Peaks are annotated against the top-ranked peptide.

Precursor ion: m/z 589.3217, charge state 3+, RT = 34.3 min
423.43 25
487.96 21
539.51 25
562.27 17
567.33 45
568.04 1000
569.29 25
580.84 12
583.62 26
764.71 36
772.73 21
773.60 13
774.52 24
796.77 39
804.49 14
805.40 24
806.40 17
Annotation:
423.43: y5++
487.96: y6++
796.77: b10++
583.62: prec-H2O+++
Proposed peptides:
  (tmt)-SQAM(ox)EELK(tmt)AER	probable, 90%
Monoisotopic mass: 1764.9446 Da
Precursor error: -0.7 ppm
Intensity explained: 8%
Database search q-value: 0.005
From protein: RNA polymerase-associated protein RTF1 homolog (RTF1, Q92541)
Location: 279-289
Organism: Homo sapiens
Observed mass: 1764.943 Da
Residues the ladder does not order: S1-E5, L7-E10

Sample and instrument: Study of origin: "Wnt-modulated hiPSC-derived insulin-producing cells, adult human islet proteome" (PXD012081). Organism: Homo sapiens. Sample conditions: run type: fraction series; material: hiPSC-derived pancreatic endocrine cells and adult pancreatic islets (mixed in TMT pool); extract: basic pH reversed-phase peptide fraction. The sample was digested using trypsin. Instrument: Orbitrap Fusion (fragmentation by CID). Fragment tolerance: 0.5 m/z.